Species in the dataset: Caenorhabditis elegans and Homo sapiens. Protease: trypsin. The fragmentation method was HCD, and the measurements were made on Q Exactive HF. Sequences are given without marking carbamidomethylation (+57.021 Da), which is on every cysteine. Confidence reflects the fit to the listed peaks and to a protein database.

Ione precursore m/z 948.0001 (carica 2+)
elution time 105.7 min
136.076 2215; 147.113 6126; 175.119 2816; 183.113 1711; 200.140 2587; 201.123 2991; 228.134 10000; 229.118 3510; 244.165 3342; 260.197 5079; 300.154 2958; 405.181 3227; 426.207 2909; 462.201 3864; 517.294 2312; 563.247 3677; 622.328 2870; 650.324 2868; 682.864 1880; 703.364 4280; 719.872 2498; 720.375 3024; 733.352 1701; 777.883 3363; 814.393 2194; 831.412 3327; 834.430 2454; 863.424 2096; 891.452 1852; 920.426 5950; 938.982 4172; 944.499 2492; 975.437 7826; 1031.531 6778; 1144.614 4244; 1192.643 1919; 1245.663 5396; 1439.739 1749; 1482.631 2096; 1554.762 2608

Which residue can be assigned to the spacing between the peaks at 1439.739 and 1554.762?
The gap comes to 115.023. The residue that fits is aspartate (D), residue mass 115.027.

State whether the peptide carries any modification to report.
None.

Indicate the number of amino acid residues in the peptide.
17 residues long.

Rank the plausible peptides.
INLDGHTLSIQGEQELK
Certainty: 99%

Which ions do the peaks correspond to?
228.134	b2
1031.531	y9
147.113	y1
1245.663	y11
260.197	y2
703.364	y6
1144.614	y10
938.982	p-H2O++
229.118	int LD
777.883	y14++
831.412	y7
720.375	y13++
201.123	int LS
622.328	a6
650.324	b6
1554.762	y14
200.140	a2
944.499	y8
834.430	y15++
517.294	y4
814.393	y7-NH3
1192.643	b11
682.864	y12-H2O++
891.452	y16++
1439.739	y13
183.113	int LS-H2O
733.352	b7-H2O

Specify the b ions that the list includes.
b2, b6 and b11.

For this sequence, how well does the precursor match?
Compared with the calculated m/z (947.9971), the error amounts to +3.2 ppm.